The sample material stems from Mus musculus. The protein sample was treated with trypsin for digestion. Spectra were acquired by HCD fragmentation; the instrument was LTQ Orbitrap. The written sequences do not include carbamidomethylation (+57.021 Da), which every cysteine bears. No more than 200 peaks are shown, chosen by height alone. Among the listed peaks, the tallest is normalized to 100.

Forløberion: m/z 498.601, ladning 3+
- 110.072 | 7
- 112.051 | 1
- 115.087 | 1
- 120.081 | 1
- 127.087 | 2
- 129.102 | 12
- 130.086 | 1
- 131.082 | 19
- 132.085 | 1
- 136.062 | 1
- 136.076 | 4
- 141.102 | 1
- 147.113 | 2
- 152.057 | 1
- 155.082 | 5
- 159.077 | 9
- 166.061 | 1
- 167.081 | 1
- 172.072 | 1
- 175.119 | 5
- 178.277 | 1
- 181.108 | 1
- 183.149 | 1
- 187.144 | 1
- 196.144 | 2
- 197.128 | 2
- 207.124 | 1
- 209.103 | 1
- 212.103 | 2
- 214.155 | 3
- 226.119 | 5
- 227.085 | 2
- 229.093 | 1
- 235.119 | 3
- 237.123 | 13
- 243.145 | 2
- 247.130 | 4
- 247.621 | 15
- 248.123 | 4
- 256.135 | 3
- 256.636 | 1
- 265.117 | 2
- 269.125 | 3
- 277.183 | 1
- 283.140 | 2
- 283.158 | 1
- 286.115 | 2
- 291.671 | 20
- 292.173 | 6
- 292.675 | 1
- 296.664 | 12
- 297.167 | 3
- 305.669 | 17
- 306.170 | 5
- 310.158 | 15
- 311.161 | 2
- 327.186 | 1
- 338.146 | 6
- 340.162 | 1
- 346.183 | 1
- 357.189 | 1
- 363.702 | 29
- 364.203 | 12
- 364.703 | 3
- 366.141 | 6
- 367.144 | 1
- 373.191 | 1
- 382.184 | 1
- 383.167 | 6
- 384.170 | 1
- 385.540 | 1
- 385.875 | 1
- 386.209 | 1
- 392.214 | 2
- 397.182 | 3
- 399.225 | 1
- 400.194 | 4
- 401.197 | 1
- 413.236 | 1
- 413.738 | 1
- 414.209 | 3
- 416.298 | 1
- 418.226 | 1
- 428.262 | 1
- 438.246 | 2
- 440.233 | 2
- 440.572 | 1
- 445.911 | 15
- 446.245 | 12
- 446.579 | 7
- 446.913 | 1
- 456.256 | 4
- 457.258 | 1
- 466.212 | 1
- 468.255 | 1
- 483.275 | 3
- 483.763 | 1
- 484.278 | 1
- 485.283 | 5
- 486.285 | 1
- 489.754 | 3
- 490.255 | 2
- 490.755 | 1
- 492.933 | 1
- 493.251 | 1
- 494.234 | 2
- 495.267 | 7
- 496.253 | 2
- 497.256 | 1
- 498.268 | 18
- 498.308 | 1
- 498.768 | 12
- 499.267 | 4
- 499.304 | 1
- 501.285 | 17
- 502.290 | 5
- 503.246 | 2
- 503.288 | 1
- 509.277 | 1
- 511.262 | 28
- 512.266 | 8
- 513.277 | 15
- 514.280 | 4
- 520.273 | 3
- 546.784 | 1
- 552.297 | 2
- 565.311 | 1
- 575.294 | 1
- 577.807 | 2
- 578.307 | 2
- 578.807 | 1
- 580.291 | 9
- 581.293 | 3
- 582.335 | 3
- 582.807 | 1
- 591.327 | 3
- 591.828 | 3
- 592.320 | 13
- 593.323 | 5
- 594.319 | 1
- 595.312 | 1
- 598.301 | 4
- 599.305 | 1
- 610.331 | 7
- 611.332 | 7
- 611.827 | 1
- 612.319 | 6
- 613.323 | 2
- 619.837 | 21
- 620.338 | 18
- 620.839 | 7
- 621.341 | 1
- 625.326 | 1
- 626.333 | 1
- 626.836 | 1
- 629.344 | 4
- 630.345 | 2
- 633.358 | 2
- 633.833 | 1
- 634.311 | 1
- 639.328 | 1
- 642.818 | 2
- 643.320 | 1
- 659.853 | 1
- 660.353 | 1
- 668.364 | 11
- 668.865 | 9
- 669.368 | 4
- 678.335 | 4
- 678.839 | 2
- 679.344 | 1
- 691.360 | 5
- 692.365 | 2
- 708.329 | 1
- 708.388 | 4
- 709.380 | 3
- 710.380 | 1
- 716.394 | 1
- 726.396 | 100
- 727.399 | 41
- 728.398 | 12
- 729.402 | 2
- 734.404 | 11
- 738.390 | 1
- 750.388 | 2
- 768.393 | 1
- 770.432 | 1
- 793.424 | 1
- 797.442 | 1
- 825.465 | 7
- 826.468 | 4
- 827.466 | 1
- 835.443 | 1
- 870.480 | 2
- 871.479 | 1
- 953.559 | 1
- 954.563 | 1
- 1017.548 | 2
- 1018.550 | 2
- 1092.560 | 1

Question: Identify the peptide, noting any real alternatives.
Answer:
#1 SAPGGGNKVPQK[+226.0776]K - good, 90%

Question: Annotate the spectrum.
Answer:
147.113  y1
501.285  y2
629.344  y3
726.396  y4
363.702  y4²⁺
825.465  y5
413.236  y5²⁺
953.559  y6
591.327  y9²⁺
619.837  y10²⁺
668.364  y11²⁺
445.911  y11³⁺
159.077  b2
768.393  b9
129.102  y1-H2O
130.086  y1-NH3
483.275  y2-H2O
611.332  y3-H2O
612.319  y3-NH3
708.388  y4-H2O
659.853  y11-NH3²⁺
750.388  b9-H2O
131.082  a2
172.072  int GGG
212.103  int PGG
226.119  int APG
229.093  int GGN
269.125  int PGGG
283.140  int APGG
286.115  int GGGN
357.189  int GGNK
383.167  int PGGGN
511.262  int PGGGNK
580.291  int PQK[+226.0776]
132.085  a2 M+1
364.203  y4²⁺ M+1
364.703  y4²⁺ M+2
384.170  int PGGGN M+1
413.738  y5²⁺ M+1
446.245  y11³⁺ M+1
446.579  y11³⁺ M+2
446.913  y11³⁺ M+3
484.278  y2-H2O M+1
502.290  y2 M+1
512.266  int PGGGNK M+1
581.293  int PQK[+226.0776] M+1
591.828  y9²⁺ M+1
613.323  y3-NH3 M+1
620.338  y10²⁺ M+1
620.839  y10²⁺ M+2
621.341  y10²⁺ M+3
630.345  y3 M+1
660.353  y11-NH3²⁺ M+1
668.865  y11²⁺ M+1
669.368  y11²⁺ M+2
727.399  y4 M+1
728.398  y4 M+2
729.402  y4 M+3
826.468  y5 M+1
827.466  y5 M+2
954.563  y6 M+1